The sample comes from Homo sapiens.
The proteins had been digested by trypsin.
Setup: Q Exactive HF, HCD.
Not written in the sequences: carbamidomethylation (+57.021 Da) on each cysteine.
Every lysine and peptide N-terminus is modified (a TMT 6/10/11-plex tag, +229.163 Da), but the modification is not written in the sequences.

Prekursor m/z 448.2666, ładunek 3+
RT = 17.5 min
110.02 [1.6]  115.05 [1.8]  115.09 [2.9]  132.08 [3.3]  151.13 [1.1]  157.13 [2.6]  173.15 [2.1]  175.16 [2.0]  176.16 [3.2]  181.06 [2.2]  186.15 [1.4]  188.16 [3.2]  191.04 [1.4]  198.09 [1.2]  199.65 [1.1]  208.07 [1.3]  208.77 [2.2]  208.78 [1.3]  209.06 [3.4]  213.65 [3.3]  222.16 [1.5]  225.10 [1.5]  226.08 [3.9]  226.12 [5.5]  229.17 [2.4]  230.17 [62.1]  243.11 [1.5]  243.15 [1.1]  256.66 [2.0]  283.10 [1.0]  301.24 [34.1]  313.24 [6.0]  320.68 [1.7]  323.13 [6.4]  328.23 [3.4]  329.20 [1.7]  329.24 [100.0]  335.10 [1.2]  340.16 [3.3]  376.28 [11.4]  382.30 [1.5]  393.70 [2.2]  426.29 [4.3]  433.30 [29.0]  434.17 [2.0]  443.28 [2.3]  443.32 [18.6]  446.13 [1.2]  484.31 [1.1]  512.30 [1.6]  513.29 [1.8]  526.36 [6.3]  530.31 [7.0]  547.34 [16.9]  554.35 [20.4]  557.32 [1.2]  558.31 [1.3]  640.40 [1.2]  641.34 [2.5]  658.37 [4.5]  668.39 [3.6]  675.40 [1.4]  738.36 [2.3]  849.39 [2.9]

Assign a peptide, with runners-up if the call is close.
VPQNQNGK (99%)

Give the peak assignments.
y1 at 376.28 | y2 at 433.30 | y3 at 547.34 | y4 at 675.40 | b1 at 329.24 | b2 at 426.29 | b3 at 554.35 | b4 at 668.39 | y3-NH3 at 530.31 | y4-NH3 at 658.37 | a1 at 301.24 | a3 at 526.36 | a4 at 640.40 | int PQ at 226.12 | int QN at 243.11 | int PQN at 340.16 | whole tag at 230.17

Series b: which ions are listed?
b1, b2, b3 and b4.

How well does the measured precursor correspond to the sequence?
We calculate m/z 448.2663, so the error is +0.7 ppm.

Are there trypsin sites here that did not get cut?
None present.